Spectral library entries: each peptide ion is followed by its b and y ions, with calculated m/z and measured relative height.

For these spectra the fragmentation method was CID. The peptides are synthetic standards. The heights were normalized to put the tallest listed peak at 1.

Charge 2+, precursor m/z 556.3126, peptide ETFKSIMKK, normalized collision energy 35
231.098,0.06 <b2>
260.170,0.05 <y4^2+>
275.208,0.18 <y2>
297.150,0.02 <b5^2+>
303.686,0.01 <y5^2+>
378.166,0.05 <b3>
406.248,0.19 <y3>
419.212,0.03 <b7^2+>
441.267,0.86 <y7^2+>
483.260,0.23 <b8^2+>
491.791,1.00 <y8^2+>
506.261,0.23 <b4>
593.293,0.04 <b5>
606.364,0.35 <y5>
706.377,0.08 <b6>
734.459,0.19 <y6>
837.417,0.18 <b7>
881.528,0.16 <y7>
965.512,0.69 <b8>
982.575,0.38 <y8>

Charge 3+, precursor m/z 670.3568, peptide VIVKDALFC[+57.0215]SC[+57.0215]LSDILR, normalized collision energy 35
201.147,0.01 <y3^2+>
213.160,0.07 <b2>
288.203,0.13 <y2>
312.228,0.05 <b3>
370.239,0.01 <b7^2+>
401.287,0.14 <y3>
438.734,0.08 <y7^2+>
440.323,0.04 <b4>
443.773,0.08 <b8^2+>
482.250,0.23 <y8^2+>
516.314,0.37 <y4>
523.789,0.15 <b9^2+>
555.350,0.10 <b5>
562.265,0.49 <y9^2+>
567.305,0.12 <b10^2+>
603.346,1.00 <y5>
626.387,0.16 <b6>
635.800,0.47 <y10^2+>
647.320,0.35 <b11^2+>
692.342,0.06 <y11^2+>
703.862,0.44 <b12^2+>
716.430,0.47 <y6>
727.860,0.42 <y12^2+>
739.471,0.41 <b7>
747.378,0.28 <b13^2+>
785.374,0.06 <y13^2+>
804.892,0.19 <b14^2+>
849.421,0.09 <y14^2+>
861.434,0.36 <b15^2+>
876.461,0.20 <y7>
886.540,0.40 <b8>
898.955,0.56 <y15^2+>
917.976,0.50 <b16^2+>
955.497,0.05 <y16^2+>
963.493,0.36 <y8>
1046.570,0.11 <b9>
1123.523,0.08 <y9>
1133.602,0.06 <b10>
1270.592,0.01 <y10>
1293.633,0.01 <b11>
1608.776,0.01 <b14>

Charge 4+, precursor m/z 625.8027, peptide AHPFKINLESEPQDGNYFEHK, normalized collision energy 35
187.432,0.01 <y4^3+>
194.445,0.01 <b5^3+>
209.103,1.00 <b2>
227.116,0.01 <b4^2+>
232.139,0.01 <b6^3+>
270.154,0.01 <b7^3+>
280.645,0.01 <y4^2+>
284.172,0.07 <y2>
291.163,0.01 <b5^2+>
306.156,0.01 <b3>
337.151,0.01 <y8^3+>
347.705,0.01 <b6^2+>
362.177,0.04 <y5^2+>
379.837,0.01 <y9^3+>
379.873,0.01 <b10^3+>
404.727,0.01 <b7^2+>
412.188,0.02 <y10^3+>
413.214,0.04 <y3>
419.198,0.03 <y6^2+>
447.709,0.25 <y7^2+>
453.224,0.02 <b4>
455.202,0.01 <y11^3+>
455.238,0.01 <b12^3+>
461.269,0.05 <b8^2+>
484.213,0.01 <y12^3+>
497.925,0.03 <b13^3+>
505.222,0.10 <y8^2+>
525.790,0.05 <b9^2+>
527.227,0.02 <y13^3+>
536.267,0.03 <b14^3+>
555.274,0.06 <b15^3+>
560.283,0.19 <y4>
564.922,0.02 <y14^3+>
569.252,0.10 <y9^2+>
569.306,0.10 <b10^2+>
581.319,0.04 <b5>
593.288,0.05 <b16^3+>
602.936,0.05 <y15^3+>
617.778,0.84 <y10^2+>
633.828,0.16 <b11^2+>
647.643,0.10 <b17^3+>
682.299,0.08 <y11^2+>
682.354,0.08 <b12^2+>
683.329,0.13 <y17^3+>
694.404,0.02 <b6>
696.666,0.02 <b18^3+>
723.346,0.15 <y5>
725.815,0.11 <y12^2+>
732.352,0.11 <y18^3+>
739.680,0.04 <b19^3+>
746.383,0.06 <b13^2+>
764.703,0.01 <y19^3+>
790.337,0.15 <y13^2+>
803.897,0.19 <b14^2+>
808.446,0.04 <b7>
810.389,0.03 <y20^3+>
832.407,0.06 <b15^2+>
837.389,0.07 <y6>
846.879,0.05 <y14^2+>
894.410,0.18 <y7>
903.900,0.20 <y15^2+>
921.531,0.01 <b8>
960.442,0.19 <y16^2+>
1009.437,0.20 <y8>
1024.490,0.21 <y17^2+>
1050.573,0.01 <b9>
1109.016,0.02 <b19^2+>
1137.496,0.03 <y9>
1137.605,0.03 <b10>
1146.550,0.01 <y19^2+>
1215.080,0.01 <y20^2+>
1234.549,0.12 <y10>
1266.648,0.03 <b11>
1363.591,0.01 <y11>
1363.700,0.01 <b12>
1450.623,0.01 <y12>

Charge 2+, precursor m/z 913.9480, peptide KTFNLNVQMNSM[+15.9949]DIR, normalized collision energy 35
288.203,0.18 <y2>
377.218,0.03 <b3>
403.230,0.01 <y3>
409.232,0.02 <b7^2+>
441.694,0.04 <y7^2+>
473.261,0.01 <b8^2+>
550.265,0.03 <y4>
555.258,0.03 <y9^2+>
604.345,0.08 <b5>
612.279,0.01 <y10^2+>
637.297,0.09 <y5>
639.319,0.03 <b11^2+>
668.821,0.02 <y11^2+>
718.388,0.02 <b6>
751.340,0.10 <y6>
770.350,0.03 <b13^2+>
799.377,0.09 <y13^2+>
817.457,0.15 <b7>
826.892,0.06 <b14^2+>
882.381,1.00 <y7>
945.515,0.05 <b8>
1010.439,0.26 <y8>
1076.556,0.04 <b9>
1109.508,0.10 <y9>
1190.599,0.03 <b10>
1223.551,0.18 <y10>
1277.631,0.03 <b11>
1336.635,0.07 <y11>
1424.666,0.01 <b12>
1450.678,0.05 <y12>
1539.693,0.24 <b13>
1597.746,0.02 <y13>
1652.777,0.05 <b14>
1698.794,0.01 <y14>

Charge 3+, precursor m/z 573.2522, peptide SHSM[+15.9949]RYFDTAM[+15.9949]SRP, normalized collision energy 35
180.106,0.01 <y3^2+>
225.098,0.18 <b2>
230.086,0.01 <b4^2+>
253.623,0.01 <y4^2+>
272.172,0.01 <y2>
289.142,0.01 <y5^2+>
308.137,0.01 <b5^2+>
312.130,0.02 <b3>
339.666,0.01 <y6^2+>
359.204,0.02 <y3>
389.669,0.03 <b6^2+>
397.179,0.01 <y7^2+>
459.166,0.01 <b4>
463.203,0.07 <b7^2+>
470.713,0.01 <y8^2+>
506.239,0.05 <y4>
520.716,0.18 <b8^2+>
552.245,1.00 <y9^2+>
571.240,0.01 <b9^2+>
577.276,0.01 <y5>
606.759,0.03 <b10^2+>
615.267,0.01 <b5>
630.296,0.01 <y10^2+>
678.324,0.14 <y6>
680.276,0.02 <b11^2+>
703.813,0.13 <y11^2+>
723.792,0.01 <b12^2+>
747.329,0.48 <y12^2+>
778.330,0.01 <b6>
793.351,0.07 <y7>
801.843,0.03 <b13^2+>
815.859,0.01 <y13^2+>
925.398,0.01 <b7>
940.419,0.02 <y8>
1040.425,0.01 <b8>
1103.483,0.01 <y9>
1141.473,0.01 <b9>
1212.510,0.01 <b10>